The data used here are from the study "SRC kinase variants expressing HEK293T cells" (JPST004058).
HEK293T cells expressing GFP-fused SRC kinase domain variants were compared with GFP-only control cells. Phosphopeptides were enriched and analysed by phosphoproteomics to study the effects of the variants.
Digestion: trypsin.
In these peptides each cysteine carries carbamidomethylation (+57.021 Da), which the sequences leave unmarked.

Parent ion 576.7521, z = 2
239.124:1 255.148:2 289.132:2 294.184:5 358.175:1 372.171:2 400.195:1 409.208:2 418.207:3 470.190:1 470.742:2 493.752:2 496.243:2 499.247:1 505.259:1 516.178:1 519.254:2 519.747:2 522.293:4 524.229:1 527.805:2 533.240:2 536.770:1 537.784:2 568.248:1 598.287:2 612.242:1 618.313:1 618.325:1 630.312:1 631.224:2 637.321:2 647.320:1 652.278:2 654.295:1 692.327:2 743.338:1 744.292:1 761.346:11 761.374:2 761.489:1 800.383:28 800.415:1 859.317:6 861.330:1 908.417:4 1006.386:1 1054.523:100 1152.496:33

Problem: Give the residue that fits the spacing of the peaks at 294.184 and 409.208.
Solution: The distance between the peaks is 115.024, which fits the residue mass of aspartate (D), 115.027.

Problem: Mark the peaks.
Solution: 294.18 [y2+]; 409.21 [y3+]; 522.29 [y4+]; 637.32 [y5+]; 800.38 [y6+]; 516.18 [b4+]; 631.22 [b5+]; 744.29 [b6+]; 859.32 [b7+]; 1006.39 [b8+]; 505.26 [y4-NH3+]; 255.15 [b3-H3PO4+]; 418.21 [b4-H3PO4+]; 533.24 [b5-H3PO4+]; 761.35 [b7-H3PO4+]; 908.42 [b8-H3PO4+]; 568.25 [precursor-NH3++]; 1152.50 [precursor+]

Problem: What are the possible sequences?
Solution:
- S[Phospho]GKYDLDFK, 0.99

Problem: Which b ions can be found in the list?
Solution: b4, b5, b6, b7 and b8.